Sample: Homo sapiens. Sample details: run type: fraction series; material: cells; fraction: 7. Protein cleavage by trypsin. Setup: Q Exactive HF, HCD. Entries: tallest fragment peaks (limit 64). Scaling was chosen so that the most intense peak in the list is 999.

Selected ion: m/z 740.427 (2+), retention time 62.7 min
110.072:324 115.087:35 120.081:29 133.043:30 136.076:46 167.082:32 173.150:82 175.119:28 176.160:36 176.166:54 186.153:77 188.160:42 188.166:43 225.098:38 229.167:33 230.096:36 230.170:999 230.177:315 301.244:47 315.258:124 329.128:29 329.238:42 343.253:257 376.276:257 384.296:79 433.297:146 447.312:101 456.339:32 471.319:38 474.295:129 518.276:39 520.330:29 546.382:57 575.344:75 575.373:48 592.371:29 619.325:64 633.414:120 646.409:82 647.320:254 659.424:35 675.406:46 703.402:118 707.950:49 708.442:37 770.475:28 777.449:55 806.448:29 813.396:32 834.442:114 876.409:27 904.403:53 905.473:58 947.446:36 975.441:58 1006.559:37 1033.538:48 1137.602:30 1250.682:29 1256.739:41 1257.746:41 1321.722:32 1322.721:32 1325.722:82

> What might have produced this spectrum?
(tmt)-LMTQMAQAK(tmt) [near certain, 99%]

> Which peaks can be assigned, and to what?
cleaved tag 230.170 | a1 315.258 | b1 343.253 | y1 376.276 | y2 447.312 | b2 474.295 | b3 575.344 | y3 575.373 | y4 646.409 | a4 675.406 | b4 703.402 | y5 777.449 | a5 806.448 | b5 834.442 | b6 905.473 | y7 1006.559 | b7 1033.538 | y8 1137.602